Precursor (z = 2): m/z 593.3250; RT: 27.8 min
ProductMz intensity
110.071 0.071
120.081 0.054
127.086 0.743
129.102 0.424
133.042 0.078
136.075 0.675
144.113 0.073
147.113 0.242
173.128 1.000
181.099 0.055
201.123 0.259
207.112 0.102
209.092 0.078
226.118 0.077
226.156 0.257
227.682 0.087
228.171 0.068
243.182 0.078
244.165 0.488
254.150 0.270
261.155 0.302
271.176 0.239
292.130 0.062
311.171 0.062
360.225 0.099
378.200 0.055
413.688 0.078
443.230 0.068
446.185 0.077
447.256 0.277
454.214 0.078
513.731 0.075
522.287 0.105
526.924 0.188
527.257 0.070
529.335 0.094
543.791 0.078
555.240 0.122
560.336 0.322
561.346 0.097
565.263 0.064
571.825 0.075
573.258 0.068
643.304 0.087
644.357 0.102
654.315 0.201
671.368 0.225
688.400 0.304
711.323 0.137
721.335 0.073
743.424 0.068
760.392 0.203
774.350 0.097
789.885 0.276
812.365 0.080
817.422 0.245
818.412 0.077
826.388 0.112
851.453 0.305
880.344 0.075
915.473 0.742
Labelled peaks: y1+ 147.113 | y2+ 244.165 | y5+ 529.335 | y6+ 644.357 | y7+ 743.424 | y9+ 915.473 | y10++ 543.791 | b2+ 271.176 | b4+ 443.230 | y1-H2O+ 129.102 | y2-H2O+ 226.156 | b2-NH3+ 254.150 | b3-NH3+ 311.171 | b8-NH3+ 826.388 | a2+ 243.182
Peptide call: VK[Carbamyl]GDVDVSVPK (80%); or [Carbamyl]-VKGDVDVSVPK (5%)
These differ only in where the modification sits.
Protein: Neuroblast differentiation-associated protein AHNAK (AHNAK, Q09666)

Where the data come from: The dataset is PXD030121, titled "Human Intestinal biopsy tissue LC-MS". The analysed material came from Homo sapiens. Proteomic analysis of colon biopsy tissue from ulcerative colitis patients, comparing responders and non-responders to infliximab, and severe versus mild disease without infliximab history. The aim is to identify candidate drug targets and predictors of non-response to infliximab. Conditions of this sample: material: colon biopsy tissue; clinical group: severe ulcerative colitis; treatment: none (no infliximab history). Proteins were cut into peptides with trypsin. Fragmentation by HCD; spectra measured on Orbitrap Exploris 480.